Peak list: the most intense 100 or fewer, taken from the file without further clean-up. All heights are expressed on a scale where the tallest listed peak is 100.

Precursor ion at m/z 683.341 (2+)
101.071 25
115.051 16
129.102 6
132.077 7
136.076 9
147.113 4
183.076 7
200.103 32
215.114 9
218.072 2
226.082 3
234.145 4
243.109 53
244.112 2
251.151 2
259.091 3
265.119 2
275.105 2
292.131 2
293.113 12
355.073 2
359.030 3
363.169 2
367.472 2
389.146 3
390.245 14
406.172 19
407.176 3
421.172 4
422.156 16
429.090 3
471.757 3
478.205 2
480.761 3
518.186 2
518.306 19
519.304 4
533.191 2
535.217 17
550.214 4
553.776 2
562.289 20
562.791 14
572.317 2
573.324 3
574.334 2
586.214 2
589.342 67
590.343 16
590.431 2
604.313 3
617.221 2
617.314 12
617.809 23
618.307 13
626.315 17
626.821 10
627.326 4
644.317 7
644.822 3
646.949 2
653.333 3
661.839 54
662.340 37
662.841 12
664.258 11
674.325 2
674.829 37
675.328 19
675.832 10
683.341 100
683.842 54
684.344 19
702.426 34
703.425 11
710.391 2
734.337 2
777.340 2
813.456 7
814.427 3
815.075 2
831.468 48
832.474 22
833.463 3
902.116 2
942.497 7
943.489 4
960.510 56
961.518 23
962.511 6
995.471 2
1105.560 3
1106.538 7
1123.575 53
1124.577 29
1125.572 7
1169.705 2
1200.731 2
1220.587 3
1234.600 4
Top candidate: (carb)-AQYEEIAQRSK (99%)
Mods: carbamylation on the N-terminus | Molecular formula: C57H92N18O21 | Theoretical neutral mass: 1364.6684 Da | Intensity explained: 84% | Observed mass: 1364.667 Da | Stretches of unproven order: none
Peak identities:
  683.341 p++
  589.342 y5
  960.510 y8
  683.842 p++ 13C
  243.109 b2
  1123.575 y9
  831.468 y7
  674.829 p-NH3++
  702.426 y6
  200.103 int AQ
  1124.577 y9 13C
  101.071 Imm-Q
  617.809 y10-NH3++
  961.518 y8 13C
  832.474 y7 13C
  562.289 y9++
  518.306 y4
  675.328 p-NH3++ 13C
  684.344 p++ 13C2
  406.172 b3
  535.217 b4
  626.315 y10++
  422.156 int YEE
  590.343 y5 13C
  115.051 b1
  562.791 y9++ 13C
  390.245 y3
  618.307 y10-NH3++ 13C
  617.314 y10-H2O++
  293.113 int YE
  664.258 b5
  703.425 y6 13C
  626.821 y10++ 13C
  675.832 p-NH3++ 13C2
  136.076 Imm-Y
  215.114 a2
  813.456 y7-H2O
  942.497 y8-H2O
  1106.538 y9-NH3
  1125.572 y9 13C2
  129.102 y1-H2O
  147.113 y1
  943.489 y8-NH3
  550.214 int QYEE
  421.172 int QYE
  1234.600 y10-NH3
  627.326 y10++ 13C2
  234.145 y2
  519.304 y4 13C
  480.761 y8++
  226.082 b2-NH3
  389.146 b3-NH3
  1105.560 y9-H2O
  471.757 y8-H2O++
  407.176 b3 13C
  259.091 int EE
  265.119 int YE-CO
  572.317 y5-NH3
  777.340 b6
  244.112 b2 13C
  275.105 int YE-H2O
  518.186 b4-NH3
  292.131 int QY
  553.776 y9-NH3++

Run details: The sample derives from Homo sapiens. The sample: strain: U2OS; extract: His10-SUMO-2 conjugate purification (denaturing). The proteins had been digested by trypsin. Fragmentation: HCD.